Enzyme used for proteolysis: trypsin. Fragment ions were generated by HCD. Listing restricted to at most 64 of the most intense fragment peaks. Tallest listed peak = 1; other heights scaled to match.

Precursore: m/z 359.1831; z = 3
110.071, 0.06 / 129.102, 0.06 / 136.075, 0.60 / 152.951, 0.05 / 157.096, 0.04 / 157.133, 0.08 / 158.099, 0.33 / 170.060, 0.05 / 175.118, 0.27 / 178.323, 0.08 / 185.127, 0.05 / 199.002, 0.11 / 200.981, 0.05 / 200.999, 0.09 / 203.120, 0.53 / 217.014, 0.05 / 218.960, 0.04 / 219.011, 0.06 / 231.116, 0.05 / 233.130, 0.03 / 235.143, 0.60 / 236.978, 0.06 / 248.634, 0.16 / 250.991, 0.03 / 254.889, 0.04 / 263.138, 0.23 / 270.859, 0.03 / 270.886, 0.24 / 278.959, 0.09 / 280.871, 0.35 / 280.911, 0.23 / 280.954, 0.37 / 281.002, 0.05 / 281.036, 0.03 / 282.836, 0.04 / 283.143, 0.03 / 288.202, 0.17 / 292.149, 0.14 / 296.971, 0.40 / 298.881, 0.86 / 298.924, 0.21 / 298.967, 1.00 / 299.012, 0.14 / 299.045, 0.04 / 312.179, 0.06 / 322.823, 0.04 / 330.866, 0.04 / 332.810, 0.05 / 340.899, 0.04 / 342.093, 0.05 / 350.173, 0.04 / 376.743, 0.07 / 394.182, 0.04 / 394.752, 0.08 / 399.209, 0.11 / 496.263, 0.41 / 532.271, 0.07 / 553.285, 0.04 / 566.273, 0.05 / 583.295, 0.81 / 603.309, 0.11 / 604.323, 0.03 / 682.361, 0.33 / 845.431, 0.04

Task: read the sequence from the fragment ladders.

Neutral precursor mass: 1074.527 Da, from m/z 359.1831 at charge 3+.

The y series is read from the C-terminus and starts from water plus a proton (19.018):
y1 175.118: +156.100 = R
y2 312.179: +137.061 = H
y3 399.209: +87.030 = S
y4 496.263: +97.054 = P
y5 583.295: +87.032 = S
y6 682.361: +99.066 = V
y7 845.431: +163.070 = Y
Step from the last y ion to MH+: 230.10 = a gap, perhaps E + T, or M + V

b ladder, read from the N-terminal end, beginning with a proton (1.007):
b2 231.116: +230.109 = a gap, perhaps E + T, or M + V
b3 394.182: +163.066 = Y

These steps get as far as <230.109>YVSPSHR, leaving the gaps open.

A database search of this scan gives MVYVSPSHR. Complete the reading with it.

MV weighs 230.109, for the gap of 230.109.
The whole peptide comes to 1074.528 Da, against 1074.527 measured.

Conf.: almost certain
Ions assigned: 110.071 (immonium H) | 136.075 (immonium Y) | 175.118 (y1) | 203.120 (a2) | 231.116 (b2) | 248.634 (y4^2+) | 283.143 (y5-H2O^2+) | 292.149 (y5^2+) | 312.179 (y2) | 350.173 (internal-YVS) | 394.182 (b3) | 399.209 (y3) | 496.263 (y4) | 566.273 (y5-NH3) | 583.295 (y5) | 682.361 (y6) | 845.431 (y7)